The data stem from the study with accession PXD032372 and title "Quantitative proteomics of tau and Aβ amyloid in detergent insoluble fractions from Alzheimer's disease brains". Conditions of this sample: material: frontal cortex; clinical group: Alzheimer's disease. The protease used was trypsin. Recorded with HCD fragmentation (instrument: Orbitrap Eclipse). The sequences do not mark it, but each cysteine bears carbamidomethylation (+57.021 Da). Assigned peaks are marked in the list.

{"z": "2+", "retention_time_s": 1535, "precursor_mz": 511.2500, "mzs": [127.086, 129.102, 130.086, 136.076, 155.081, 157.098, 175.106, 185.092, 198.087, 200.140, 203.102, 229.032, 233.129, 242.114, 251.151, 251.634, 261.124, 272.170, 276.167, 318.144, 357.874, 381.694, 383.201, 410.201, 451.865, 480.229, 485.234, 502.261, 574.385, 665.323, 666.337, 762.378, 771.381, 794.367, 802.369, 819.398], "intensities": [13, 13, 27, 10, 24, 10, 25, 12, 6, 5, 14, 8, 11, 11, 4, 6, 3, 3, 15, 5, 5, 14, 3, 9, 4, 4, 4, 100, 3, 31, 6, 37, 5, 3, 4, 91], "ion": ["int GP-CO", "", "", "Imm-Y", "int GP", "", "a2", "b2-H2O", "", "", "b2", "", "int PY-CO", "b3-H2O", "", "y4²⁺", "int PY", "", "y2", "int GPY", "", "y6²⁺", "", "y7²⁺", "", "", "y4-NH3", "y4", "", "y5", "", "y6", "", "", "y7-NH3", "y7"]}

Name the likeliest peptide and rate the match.
TTGPYPETR (prob. 99%)